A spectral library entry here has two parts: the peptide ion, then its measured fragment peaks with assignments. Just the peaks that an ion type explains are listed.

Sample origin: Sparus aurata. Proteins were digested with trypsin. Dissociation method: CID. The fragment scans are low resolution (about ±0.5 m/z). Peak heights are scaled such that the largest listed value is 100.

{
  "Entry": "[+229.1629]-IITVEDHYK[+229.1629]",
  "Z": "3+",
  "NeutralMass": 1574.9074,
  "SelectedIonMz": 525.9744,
  "mz_array": [338.83, 343.36, 376.28, 377.23, 387.46, 396.27, 456.37, 460.84, 510.61, 519.53, 520.28, 539.35, 540.42, 557.47, 591.81, 601.01, 617.49, 638.56, 656.51, 657.58, 676.42, 785.56, 786.53, 900.46, 901.53],
  "intensity_array": [39.21, 2.10, 43.92, 5.88, 13.50, 26.44, 2.16, 3.00, 9.20, 59.72, 100.00, 58.89, 10.45, 6.28, 3.37, 25.39, 4.24, 2.21, 6.58, 1.63, 3.90, 18.97, 8.20, 29.66, 13.02],
  "assignment": ["y3 2+", "b1", "y1", "y1 iso1", "y4-H2O 2+", "y4 2+", "b2", "y5 2+", "y6 2+ or b7-H2O 2+", "b7 2+", "parent-H2O 3+", "y2", "y2 iso1", "b3", "b8-H2O 2+", "b8 2+", "y8 2+", "b4-H2O", "b4", "b4 iso1", "y3", "b5", "b5 iso1", "b6", "b6 iso1"]
}
Confidence: secure

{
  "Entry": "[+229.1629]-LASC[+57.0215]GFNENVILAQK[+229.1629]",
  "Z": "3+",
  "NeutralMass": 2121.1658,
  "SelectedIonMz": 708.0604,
  "mz_array": [376.29, 377.31, 487.34, 504.39, 505.43, 575.52, 576.51, 612.10, 661.32, 688.54, 689.52, 702.14, 717.92, 765.56, 774.49, 801.51, 802.61, 809.73, 873.69, 1321.51, 1322.65, 1434.55, 1435.56],
  "intensity_array": [30.15, 1.79, 2.10, 32.96, 7.70, 20.74, 2.56, 2.04, 52.93, 13.82, 2.57, 19.73, 25.88, 2.57, 99.61, 13.18, 2.30, 100.00, 9.92, 6.81, 3.56, 5.24, 1.14],
  "assignment": ["y1", "y1 iso1", "y2-NH3", "y2", "y2 iso1", "y3", "y3 iso1", "b9 2+", "b4 or b10 2+", "y4", "y4 iso1", "parent-H2O 3+", "b11 2+", "b12-H2O 2+", "b12 2+", "y5", "y5 iso1", "b13 2+", "b14 2+", "b10", "b10 iso1", "b11", "b11 iso1"]
}
Confidence: secure